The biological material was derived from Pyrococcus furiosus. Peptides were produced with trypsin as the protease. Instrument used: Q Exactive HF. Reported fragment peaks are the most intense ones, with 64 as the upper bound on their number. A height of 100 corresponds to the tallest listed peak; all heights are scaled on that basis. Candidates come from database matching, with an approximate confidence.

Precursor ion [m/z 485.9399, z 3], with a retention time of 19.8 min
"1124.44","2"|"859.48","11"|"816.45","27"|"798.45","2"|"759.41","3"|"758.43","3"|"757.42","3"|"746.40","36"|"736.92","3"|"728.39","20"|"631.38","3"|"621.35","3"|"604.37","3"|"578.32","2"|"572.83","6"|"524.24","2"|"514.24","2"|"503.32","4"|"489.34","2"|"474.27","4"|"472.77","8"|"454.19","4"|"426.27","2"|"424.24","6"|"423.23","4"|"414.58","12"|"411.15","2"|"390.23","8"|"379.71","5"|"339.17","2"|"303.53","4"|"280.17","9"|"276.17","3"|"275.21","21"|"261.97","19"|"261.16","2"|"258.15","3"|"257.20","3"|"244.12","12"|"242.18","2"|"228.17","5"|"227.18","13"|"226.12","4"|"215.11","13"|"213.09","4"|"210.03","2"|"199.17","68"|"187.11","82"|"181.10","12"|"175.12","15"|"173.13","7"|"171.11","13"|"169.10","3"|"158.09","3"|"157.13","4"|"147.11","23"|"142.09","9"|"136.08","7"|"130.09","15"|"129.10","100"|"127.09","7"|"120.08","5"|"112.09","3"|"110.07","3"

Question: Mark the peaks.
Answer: 147.11 (y1 +K), 275.21 (y2 +K), 489.34 (y4 +TL), 604.37 (y5 +D), 816.45 (y7 +PD), 472.77 (y8++ +K), 572.83 (y10++ +TV), 621.35 (y11++ +P), 414.58 (y11+++), 129.10 (y1-H2O), 257.20 (y2-H2O), 187.11 (a2), 426.27 (int(PTVK))

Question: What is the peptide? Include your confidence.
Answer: DVPTVKPDDTLKK
Match probability: 0.99